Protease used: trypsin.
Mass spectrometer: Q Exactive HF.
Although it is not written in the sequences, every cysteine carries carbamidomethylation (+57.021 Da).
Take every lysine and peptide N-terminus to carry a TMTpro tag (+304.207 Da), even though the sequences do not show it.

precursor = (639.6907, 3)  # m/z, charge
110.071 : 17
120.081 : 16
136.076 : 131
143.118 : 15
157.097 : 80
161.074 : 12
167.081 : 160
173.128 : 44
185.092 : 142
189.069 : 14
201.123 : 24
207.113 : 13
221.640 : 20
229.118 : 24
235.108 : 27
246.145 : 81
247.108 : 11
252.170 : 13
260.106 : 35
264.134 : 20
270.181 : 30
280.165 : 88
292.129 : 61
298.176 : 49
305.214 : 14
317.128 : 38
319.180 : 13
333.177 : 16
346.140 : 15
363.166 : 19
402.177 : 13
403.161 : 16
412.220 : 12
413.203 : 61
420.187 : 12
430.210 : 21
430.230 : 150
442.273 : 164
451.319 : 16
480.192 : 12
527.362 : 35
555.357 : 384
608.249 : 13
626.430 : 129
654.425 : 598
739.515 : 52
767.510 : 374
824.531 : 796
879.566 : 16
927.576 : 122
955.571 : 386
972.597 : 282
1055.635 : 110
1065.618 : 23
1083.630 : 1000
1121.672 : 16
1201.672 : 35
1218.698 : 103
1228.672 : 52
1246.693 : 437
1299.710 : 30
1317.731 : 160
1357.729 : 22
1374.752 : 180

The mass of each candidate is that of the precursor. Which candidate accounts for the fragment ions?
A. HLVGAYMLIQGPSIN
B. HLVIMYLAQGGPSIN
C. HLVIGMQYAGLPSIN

Final answer: C, HLVIGMQYAGLPSIN. Count the b and y ions that match: 7 for A, 8 for B and 14 for C.

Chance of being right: 0.99
Annotation: 246.145 is y2, 333.177 is y3, 430.230 is y4, 442.273 is b1, 221.640 is b1^2, 555.357 is b2, 654.425 is b3, 767.510 is b4, 824.531 is b5, 955.571 is b6, 1083.630 is b7, 1246.693 is b8, 1317.731 is b9, 1374.752 is b10, 229.118 is y2-NH3, 412.220 is y4-H2O, 413.203 is y4-NH3, 1065.618 is b7-H2O, 1228.672 is b8-H2O, 1299.710 is b9-H2O, 1357.729 is b10-NH3, 527.362 is a2, 626.430 is a3, 739.515 is a4, 927.576 is a6, 1055.635 is a7, 1218.698 is a8, 157.097 is internal PS-CO, 161.074 is internal GM-CO, 167.081 is internal PS-H2O, 173.128 is internal SI-CO, 185.092 is internal PS, 189.069 is internal GM, 201.123 is internal SI, 207.113 is internal YA-CO, 235.108 is internal YA, 260.106 is internal MQ, 264.134 is internal QY-CO, 270.181 is internal VIG, 280.165 is internal LPS-H2O, 292.129 is internal QY, 298.176 is internal LPS, 317.128 is internal GMQ, 363.166 is internal QYA, 420.187 is internal QYAG, 430.210 is internal IGMQ, 480.192 is internal GMQY, 110.071 is imm. H, 136.076 is imm. Y, 305.214 is whole tag